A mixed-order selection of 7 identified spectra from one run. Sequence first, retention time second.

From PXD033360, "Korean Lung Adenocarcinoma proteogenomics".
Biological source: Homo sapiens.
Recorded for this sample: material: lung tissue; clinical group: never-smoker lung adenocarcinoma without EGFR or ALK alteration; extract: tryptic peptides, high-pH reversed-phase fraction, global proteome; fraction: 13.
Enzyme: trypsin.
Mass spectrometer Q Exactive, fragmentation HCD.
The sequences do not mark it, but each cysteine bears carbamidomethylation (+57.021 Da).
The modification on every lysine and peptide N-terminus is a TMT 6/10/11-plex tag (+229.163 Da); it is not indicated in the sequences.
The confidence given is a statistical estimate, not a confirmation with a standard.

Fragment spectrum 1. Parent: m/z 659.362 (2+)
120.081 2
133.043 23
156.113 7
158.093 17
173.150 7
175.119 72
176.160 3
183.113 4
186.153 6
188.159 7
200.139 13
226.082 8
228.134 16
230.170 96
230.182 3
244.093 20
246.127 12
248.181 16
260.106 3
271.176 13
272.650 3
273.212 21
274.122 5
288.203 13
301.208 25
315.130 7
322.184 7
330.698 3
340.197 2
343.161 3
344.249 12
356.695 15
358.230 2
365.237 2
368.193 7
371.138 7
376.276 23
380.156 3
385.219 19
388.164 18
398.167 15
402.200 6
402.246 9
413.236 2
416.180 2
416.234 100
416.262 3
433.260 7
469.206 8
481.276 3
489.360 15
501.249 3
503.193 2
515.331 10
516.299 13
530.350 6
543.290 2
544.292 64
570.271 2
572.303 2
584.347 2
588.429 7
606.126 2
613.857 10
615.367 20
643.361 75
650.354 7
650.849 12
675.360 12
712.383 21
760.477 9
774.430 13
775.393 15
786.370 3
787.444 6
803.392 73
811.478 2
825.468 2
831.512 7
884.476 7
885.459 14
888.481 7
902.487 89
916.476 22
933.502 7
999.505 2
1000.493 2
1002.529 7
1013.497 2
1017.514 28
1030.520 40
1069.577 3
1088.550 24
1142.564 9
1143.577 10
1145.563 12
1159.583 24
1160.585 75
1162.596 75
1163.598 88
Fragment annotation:
| m/z | ion |
|---|---|
| 133.043 | immonium C(cam) |
| 158.093 | y1-NH3+ |
| 175.119 | y1+ |
| 200.139 | int. QV-CO |
| 228.134 | int. QV |
| 230.170 | whole tag |
| 244.093 | int. DQ |
| 246.127 | int. CI-CO |
| 260.106 | int. VC |
| 271.176 | y2-NH3+ |
| 273.212 | a1+ |
| 274.122 | int. CI |
| 288.203 | y2+ |
| 301.208 | b1+ |
| 343.161 | int. DQV |
| 385.219 | y3-NH3+ |
| 388.164 | int. QVC |
| 402.246 | y3+ |
| 416.234 | b2+ |
| 501.249 | int. QVCI |
| 503.193 | int. DQVC |
| 515.331 | y4+ |
| 516.299 | a3+ |
| 544.292 | b3+ |
| 615.367 | a4+ |
| 643.361 | b4+ |
| 650.354 | p-H2O++ |
| 650.849 | p-NH3++ |
| 675.360 | y5+ |
| 774.430 | y6+ |
| 775.393 | a5+ |
| 786.370 | b5-NH3+ |
| 803.392 | b5+ |
| 885.459 | y7-NH3+ |
| 888.481 | a6+ |
| 902.487 | y7+ |
| 916.476 | b6+ |
| 999.505 | y8-H2O+ |
| 1000.493 | y8-NH3+ |
| 1002.529 | a7+ |
| 1013.497 | b7-NH3+ |
| 1017.514 | y8+ |
| 1030.520 | b7+ |
Possible peptides: {"ADQVCINLR": "secure, 99%"}
RT: 126.5 min

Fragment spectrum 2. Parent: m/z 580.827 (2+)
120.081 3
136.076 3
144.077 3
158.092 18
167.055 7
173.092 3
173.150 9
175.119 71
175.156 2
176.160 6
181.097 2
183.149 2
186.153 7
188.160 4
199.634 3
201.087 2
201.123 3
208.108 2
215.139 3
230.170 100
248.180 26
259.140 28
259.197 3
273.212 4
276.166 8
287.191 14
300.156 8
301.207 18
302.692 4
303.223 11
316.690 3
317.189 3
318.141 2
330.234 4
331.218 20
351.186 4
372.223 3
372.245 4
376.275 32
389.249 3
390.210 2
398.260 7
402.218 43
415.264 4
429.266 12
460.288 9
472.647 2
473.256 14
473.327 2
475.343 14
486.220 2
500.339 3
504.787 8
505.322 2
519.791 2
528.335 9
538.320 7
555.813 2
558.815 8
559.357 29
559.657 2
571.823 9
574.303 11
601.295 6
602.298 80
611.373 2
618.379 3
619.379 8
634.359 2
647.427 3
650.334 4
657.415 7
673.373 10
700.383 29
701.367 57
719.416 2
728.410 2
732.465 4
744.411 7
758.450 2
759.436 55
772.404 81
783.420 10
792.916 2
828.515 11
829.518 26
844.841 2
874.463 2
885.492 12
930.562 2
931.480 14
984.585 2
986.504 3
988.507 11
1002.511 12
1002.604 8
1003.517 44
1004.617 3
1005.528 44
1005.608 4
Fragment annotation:
| m/z | ion |
|---|---|
| 158.092 | y1-NH3+ |
| 173.092 | int. AE-CO |
| 175.119 | y1+ |
| 201.087 | int. AE |
| 215.139 | int. IT |
| 230.170 | whole tag |
| 259.140 | y2-NH3+ |
| 259.197 | a1+ |
| 276.166 | y2+ |
| 287.191 | b1+ |
| 300.156 | int. AEV |
| 372.223 | y3-NH3+ |
| 389.249 | y3+ |
| 402.218 | b2+ |
| 460.288 | y4+ |
| 473.256 | b3+ |
| 559.357 | y5+ |
| 571.823 | p-H2O++ |
| 574.303 | a4+ |
| 602.298 | b4+ |
| 673.373 | a5+ |
| 701.367 | b5+ |
| 744.411 | a6+ |
| 759.436 | y7+ |
| 772.404 | b6+ |
| 874.463 | y8+ |
| 885.492 | b7+ |
Possible peptides: {"GDAEVAITR": "secure, 99%"}
RT: 102.1 min

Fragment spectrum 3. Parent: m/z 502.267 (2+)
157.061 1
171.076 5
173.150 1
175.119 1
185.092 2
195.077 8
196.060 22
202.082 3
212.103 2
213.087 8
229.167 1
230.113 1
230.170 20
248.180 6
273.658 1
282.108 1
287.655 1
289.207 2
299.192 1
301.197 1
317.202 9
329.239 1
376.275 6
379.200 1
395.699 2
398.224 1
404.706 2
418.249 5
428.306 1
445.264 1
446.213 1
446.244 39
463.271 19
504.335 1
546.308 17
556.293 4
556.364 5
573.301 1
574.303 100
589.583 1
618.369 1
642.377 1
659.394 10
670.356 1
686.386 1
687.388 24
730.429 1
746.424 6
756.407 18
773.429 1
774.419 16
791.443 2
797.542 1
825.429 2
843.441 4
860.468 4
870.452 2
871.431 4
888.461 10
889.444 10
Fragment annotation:
| m/z | ion |
|---|---|
| 202.082 | int. SN |
| 212.103 | y2-H2O+ |
| 213.087 | y2-NH3+ |
| 230.113 | y2+ |
| 230.170 | whole tag |
| 289.207 | a1+ |
| 317.202 | b1+ |
| 418.249 | a2+ |
| 446.244 | b2+ |
| 546.308 | a3+ |
| 556.293 | b3-H2O+ |
| 574.303 | b3+ |
| 659.394 | a4+ |
| 670.356 | b4-NH3+ |
| 687.388 | b4+ |
| 746.424 | a5+ |
| 756.407 | b5-H2O+ |
| 774.419 | b5+ |
| 860.468 | a6+ |
| 870.452 | b6-H2O+ |
| 871.431 | b6-NH3+ |
| 888.461 | b6+ |
Possible peptides: {"SEQLSNP": "secure, 99%"}
RT: 102.1 min

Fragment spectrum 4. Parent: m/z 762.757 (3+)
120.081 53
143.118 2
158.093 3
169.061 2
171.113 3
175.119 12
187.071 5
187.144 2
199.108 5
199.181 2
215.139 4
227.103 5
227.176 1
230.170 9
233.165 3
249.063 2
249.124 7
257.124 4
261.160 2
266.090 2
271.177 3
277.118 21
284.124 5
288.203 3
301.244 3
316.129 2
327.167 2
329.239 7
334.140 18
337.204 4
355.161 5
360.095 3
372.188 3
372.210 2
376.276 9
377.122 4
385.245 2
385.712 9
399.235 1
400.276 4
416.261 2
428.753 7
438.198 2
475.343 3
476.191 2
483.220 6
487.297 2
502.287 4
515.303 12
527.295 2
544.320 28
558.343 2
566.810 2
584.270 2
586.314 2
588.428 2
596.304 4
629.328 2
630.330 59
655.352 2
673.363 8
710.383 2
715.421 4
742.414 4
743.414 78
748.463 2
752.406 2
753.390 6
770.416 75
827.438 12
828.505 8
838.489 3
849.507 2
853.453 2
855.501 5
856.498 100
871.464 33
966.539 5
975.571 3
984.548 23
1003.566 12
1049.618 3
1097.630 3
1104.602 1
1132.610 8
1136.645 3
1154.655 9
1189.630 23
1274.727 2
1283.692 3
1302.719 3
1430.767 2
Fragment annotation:
| m/z | ion |
|---|---|
| 120.081 | immonium F |
| 143.118 | int. GL-CO |
| 158.093 | y1-NH3+ |
| 171.113 | int. GL |
| 175.119 | y1+ |
| 187.071 | int. AD |
| 187.144 | int. LT-CO |
| 199.108 | int. TP |
| 199.181 | int. LL-CO |
| 215.139 | int. LT |
| 227.103 | int. PE |
| 227.176 | int. LL |
| 230.170 | whole tag |
| 233.165 | int. LF-CO |
| 249.124 | int. FE-CO |
| 257.124 | int. GAQ |
| 261.160 | int. LF |
| 271.177 | y2-NH3+ |
| 277.118 | int. FE |
| 284.124 | int. PEG |
| 288.203 | y2+ |
| 301.244 | a1+ |
| 316.129 | int. FEG-H2O |
| 329.239 | b1+ |
| 334.140 | int. FEG |
| 355.161 | int. PEGA |
| 385.245 | int. GLLT |
| 385.712 | y7++ |
| 399.235 | y3-NH3+ |
| 400.276 | b2+ |
| 416.261 | y3+ |
| 483.220 | int. PEGAQ |
| 487.297 | y4+ |
| 515.303 | b3+ |
| 527.295 | y5-NH3+ |
| 544.320 | y5+ |
| 596.304 | int. PEGAQI |
| 630.330 | b4+ |
| 655.352 | y6-H2O+ |
| 673.363 | y6+ |
| 715.421 | a5+ |
| 743.414 | b5+ |
| 752.406 | y7-H2O+ |
| 753.390 | y7-NH3+ |
| 770.416 | y7+ |
| 828.505 | a6+ |
| 838.489 | b6-H2O+ |
| 853.453 | y8-H2O+ |
| 856.498 | b6+ |
| 871.464 | y8+ |
| 966.539 | y9-H2O+ |
| 975.571 | a7+ |
| 984.548 | y9+ |
| 1003.566 | b7+ |
| 1097.630 | y10+ |
| 1132.610 | b8+ |
| 1136.645 | y11-H2O+ |
| 1154.655 | y11+ |
| 1189.630 | b9+ |
| 1274.727 | a10+ |
| 1283.692 | y12+ |
| 1302.719 | b10+ |
| 1430.767 | y13+ |
Possible peptides: {"VADDLLFEGLLTPEGAQIR": "secure, 99%"}
RT: 178.7 min

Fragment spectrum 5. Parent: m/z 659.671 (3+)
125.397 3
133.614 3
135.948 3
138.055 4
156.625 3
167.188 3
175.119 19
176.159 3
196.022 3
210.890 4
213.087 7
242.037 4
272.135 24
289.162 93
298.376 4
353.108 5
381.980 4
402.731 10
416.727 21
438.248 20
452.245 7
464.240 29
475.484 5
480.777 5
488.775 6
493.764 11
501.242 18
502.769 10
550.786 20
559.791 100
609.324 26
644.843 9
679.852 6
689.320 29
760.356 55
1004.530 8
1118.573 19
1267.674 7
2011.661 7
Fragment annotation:
| m/z | ion |
|---|---|
| 175.119 | y1+ |
| 213.087 | int. PD |
| 272.135 | y2-NH3+ |
| 289.162 | y2+ |
| 416.727 | b6++ |
| 452.245 | b7++ |
| 493.764 | b8-H2O++ |
| 501.242 | y4+ |
| 502.769 | b8++ |
| 550.786 | b9-H2O++ |
| 559.791 | b9++ |
| 609.324 | b10++ |
| 644.843 | b11++ |
| 679.852 | b12-NH3++ |
| 689.320 | y6+ |
| 760.356 | y7+ |
| 1004.530 | b8+ |
| 1118.573 | b9+ |
Possible peptides: {"RQSSGSATNVASTPDNR": "secure, 99%"}
RT: 68.1 min

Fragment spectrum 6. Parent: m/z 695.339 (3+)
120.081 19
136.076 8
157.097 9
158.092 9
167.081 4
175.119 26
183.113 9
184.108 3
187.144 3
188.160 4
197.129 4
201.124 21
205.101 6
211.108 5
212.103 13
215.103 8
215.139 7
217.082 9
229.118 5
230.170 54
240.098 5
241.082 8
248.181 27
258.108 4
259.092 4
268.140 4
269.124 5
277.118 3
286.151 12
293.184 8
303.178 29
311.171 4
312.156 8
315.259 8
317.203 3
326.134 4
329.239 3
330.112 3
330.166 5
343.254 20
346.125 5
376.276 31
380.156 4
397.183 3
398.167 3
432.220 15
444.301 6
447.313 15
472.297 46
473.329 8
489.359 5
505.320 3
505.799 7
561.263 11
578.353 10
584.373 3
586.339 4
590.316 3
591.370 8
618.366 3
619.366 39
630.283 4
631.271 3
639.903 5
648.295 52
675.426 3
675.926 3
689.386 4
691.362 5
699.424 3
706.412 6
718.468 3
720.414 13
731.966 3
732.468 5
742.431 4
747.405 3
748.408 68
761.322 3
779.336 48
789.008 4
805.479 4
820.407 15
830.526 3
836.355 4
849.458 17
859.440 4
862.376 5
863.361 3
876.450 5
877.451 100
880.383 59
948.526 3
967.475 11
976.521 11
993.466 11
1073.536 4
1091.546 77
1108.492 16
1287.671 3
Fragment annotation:
| m/z | ion |
|---|---|
| 120.081 | immonium F |
| 158.092 | y1-NH3+ |
| 175.119 | y1+ |
| 187.144 | int. IT-CO |
| 197.129 | int. IT-H2O |
| 201.124 | int. EV-CO |
| 211.108 | int. EV-H2O |
| 215.103 | int. VD |
| 215.139 | int. IT |
| 217.082 | int. SE |
| 229.118 | int. EV |
| 230.170 | whole tag |
| 240.098 | int. EQ-H2O |
| 241.082 | int. EE-H2O |
| 258.108 | int. EQ |
| 259.092 | int. EE |
| 277.118 | int. EF |
| 286.151 | y2-NH3+ |
| 303.178 | y2+ |
| 312.156 | int. DIT-H2O |
| 315.259 | a1+ |
| 330.166 | int. DIT |
| 343.254 | b1+ |
| 346.125 | int. SEE |
| 432.220 | y3+ |
| 444.301 | a2+ |
| 472.297 | b2+ |
| 561.263 | y4+ |
| 591.370 | a3+ |
| 619.366 | b3+ |
| 630.283 | y5-H2O+ |
| 631.271 | y5-NH3+ |
| 648.295 | y5+ |
| 720.414 | a4+ |
| 748.408 | b4+ |
| 761.322 | y6-H2O+ |
| 779.336 | y6+ |
| 849.458 | a5+ |
| 859.440 | b5-H2O+ |
| 862.376 | y7-H2O+ |
| 863.361 | y7-NH3+ |
| 877.451 | b5+ |
| 880.383 | y7+ |
| 948.526 | a6+ |
| 976.521 | b6+ |
| 993.466 | y8+ |
| 1073.536 | b7-H2O+ |
| 1091.546 | b7+ |
| 1108.492 | y9+ |
| 1287.671 | b9-H2O+ |
Possible peptides: {"IEFEEVDITMSEEQR": "secure, 99%"}
RT: 163.0 min

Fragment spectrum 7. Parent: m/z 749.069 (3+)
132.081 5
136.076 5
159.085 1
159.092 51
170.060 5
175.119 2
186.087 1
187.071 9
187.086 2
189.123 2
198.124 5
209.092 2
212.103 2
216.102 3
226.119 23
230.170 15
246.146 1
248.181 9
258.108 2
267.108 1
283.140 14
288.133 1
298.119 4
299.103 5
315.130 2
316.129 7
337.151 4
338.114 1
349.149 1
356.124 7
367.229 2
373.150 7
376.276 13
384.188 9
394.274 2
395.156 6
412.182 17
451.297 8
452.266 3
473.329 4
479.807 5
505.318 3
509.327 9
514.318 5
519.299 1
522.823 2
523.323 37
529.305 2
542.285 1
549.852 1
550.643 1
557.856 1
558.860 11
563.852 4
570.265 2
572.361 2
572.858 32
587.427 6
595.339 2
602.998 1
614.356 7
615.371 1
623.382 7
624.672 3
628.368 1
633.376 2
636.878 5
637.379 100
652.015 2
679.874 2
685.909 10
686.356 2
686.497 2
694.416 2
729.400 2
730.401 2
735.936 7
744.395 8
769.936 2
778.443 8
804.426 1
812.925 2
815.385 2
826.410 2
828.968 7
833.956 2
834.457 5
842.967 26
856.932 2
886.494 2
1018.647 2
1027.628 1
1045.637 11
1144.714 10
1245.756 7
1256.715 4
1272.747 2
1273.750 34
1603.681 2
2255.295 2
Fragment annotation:
| m/z | ion |
|---|---|
| 159.092 | immonium W |
| 186.087 | int. QG |
| 187.071 | int. GE |
| 189.123 | y2+ |
| 198.124 | int. PQ-CO |
| 226.119 | int. PQ |
| 230.170 | whole tag |
| 246.146 | y3+ |
| 258.108 | int. EGA |
| 283.140 | int. PQG |
| 288.133 | int. EW-CO |
| 298.119 | int. EW-H2O |
| 315.130 | int. QGE |
| 316.129 | int. EW |
| 373.150 | int. GEW |
| 394.274 | b3++ |
| 412.182 | int. EPQG |
| 451.297 | b4++ |
| 479.807 | b5++ |
| 514.318 | b6-H2O++ |
| 523.323 | b6++ |
| 563.852 | b7-H2O++ |
| 572.858 | b7++ |
| 587.427 | b1+ |
| 628.368 | b8-H2O++ |
| 637.379 | b8++ |
| 685.909 | b9++ |
| 686.497 | b2+ |
| 769.936 | b11-NH3++ |
| 778.443 | b11++ |
| 833.956 | b12-H2O++ |
| 834.457 | b12-NH3++ |
| 842.967 | b12++ |
| 1027.628 | b6-H2O+ |
| 1045.637 | b6+ |
| 1144.714 | b7+ |
| 1245.756 | a8+ |
| 1256.715 | b8-NH3+ |
| 1273.750 | b8+ |
Possible peptides: {"KVTNGSVEPQGEWEGAV": "secure, 99%"}
RT: 139.3 min